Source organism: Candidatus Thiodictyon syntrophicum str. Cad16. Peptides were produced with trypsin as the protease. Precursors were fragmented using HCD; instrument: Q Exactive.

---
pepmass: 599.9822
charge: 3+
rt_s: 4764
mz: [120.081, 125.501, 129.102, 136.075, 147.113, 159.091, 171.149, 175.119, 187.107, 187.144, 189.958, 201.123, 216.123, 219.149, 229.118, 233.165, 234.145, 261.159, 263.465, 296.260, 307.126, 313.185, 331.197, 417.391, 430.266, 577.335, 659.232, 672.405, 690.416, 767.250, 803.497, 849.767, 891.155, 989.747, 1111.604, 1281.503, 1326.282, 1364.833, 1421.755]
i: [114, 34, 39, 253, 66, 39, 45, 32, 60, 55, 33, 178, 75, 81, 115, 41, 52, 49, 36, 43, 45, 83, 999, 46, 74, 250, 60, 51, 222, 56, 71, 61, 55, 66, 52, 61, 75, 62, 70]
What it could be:
* VEGTNEYTTLLFVPSK (99%)
Modifications: none
Calculated mass: 1796.9196 Da
Share of listed intensity explained: 68%
Backbone bonds with an ion: 8 of 15
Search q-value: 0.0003
Protein's organism: Candidatus Thiodictyon
Observed mass: 1796.925 Da
Residues the ladder does not order: V1-E2, G3-T9
Fragment matches: 120.081 is immonium F, 129.102 is y1-18, 136.075 is immonium Y, 147.113 is y1, 201.123 is a2, 229.118 is b2, 233.165 is internal-LF-28, 234.145 is y2, 261.159 is internal-LF, 313.185 is y3-18, 331.197 is y3, 430.266 is y4, 577.335 is y5, 672.405 is y6-18, 690.416 is y6, 803.497 is y7